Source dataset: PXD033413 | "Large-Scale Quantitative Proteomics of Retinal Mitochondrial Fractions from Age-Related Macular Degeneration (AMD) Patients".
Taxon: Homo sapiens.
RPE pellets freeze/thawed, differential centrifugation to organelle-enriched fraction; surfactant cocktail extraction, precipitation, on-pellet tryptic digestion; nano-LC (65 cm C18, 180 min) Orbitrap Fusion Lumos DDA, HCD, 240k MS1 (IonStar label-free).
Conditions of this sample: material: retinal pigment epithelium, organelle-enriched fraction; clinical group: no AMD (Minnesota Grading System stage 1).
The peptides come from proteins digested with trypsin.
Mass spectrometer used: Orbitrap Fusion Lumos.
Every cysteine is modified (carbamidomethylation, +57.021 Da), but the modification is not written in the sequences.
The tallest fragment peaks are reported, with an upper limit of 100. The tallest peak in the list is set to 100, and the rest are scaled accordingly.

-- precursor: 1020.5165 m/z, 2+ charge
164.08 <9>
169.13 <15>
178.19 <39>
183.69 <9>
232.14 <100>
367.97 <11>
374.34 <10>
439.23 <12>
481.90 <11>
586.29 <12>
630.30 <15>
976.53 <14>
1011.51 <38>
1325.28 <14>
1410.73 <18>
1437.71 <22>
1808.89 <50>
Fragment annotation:
232.14	y2
1808.89	b17
1011.51	parent-H2O++
1437.71	y12-NH3
1410.73	b14
169.13	a2
630.30	y5
586.29	b7
439.23	b6
What it could be:
  PVGGGAFPTIVEREPWDGR (prob. 60%)
  other (prob. 40%)